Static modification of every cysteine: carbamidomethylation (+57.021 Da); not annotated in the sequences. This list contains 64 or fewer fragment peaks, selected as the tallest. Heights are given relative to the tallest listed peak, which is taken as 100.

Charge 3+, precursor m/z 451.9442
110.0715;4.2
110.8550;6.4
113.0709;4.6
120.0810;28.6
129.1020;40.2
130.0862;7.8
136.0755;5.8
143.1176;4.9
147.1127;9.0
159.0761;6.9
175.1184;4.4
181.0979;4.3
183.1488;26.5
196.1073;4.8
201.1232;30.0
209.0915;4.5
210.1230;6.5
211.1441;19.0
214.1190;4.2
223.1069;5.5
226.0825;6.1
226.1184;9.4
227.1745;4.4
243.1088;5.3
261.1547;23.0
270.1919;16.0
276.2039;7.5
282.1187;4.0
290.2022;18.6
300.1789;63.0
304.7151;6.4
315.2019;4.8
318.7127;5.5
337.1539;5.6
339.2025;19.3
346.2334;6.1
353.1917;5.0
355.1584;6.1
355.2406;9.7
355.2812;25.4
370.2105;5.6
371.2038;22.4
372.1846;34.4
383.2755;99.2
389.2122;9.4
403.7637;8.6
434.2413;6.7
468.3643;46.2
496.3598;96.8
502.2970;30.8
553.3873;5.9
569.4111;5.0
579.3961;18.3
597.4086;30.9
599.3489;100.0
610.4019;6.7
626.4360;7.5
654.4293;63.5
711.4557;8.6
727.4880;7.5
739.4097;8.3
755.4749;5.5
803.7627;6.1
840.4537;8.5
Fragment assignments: 147.1127: y1 +K | 261.1547: y2 +N | 389.2122: y3 +Q | 502.2970: y4 +L | 599.3489: y5 +P | 300.1789: y5^2+ | 270.1919: b2 +RL | 383.2755: b3 +L | 496.3598: b4 +L | 597.4086: b5 +T | 654.4293: b6 +G | 755.4749: b7 +T | 129.1020: y1-H2O | 130.0862: y1-NH3 | 371.2038: y3-H2O | 372.1846: y3-NH3 | 739.4097: y7-H2O | 370.2105: y7-H2O^2+ | 840.4537: y8-H2O | 579.3961: b5-H2O | 290.2022: b5-H2O^2+ | 318.7127: b6-H2O^2+ | 355.2812: a3 | 468.3643: a4 | 569.4111: a5 | 626.4360: a6 | 159.0761: int(TG) | 183.1488: int(PL-CO) | 211.1441: int(PL) | 227.1745: int(LL) | 243.1088: int(QN) | 339.2025: int(PLQ)
Leading candidate: RLLLTGTPLQNK
Chance of being right: 0.50
Competing matches: RILLTGTPLQNK 0.50
The I/L forms fit the peaks equally well.
Neutral mass: 1352.811 Da

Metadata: Organism of origin: Homo sapiens. The proteins were cleaved with trypsin. Method used for fragmentation: HCD.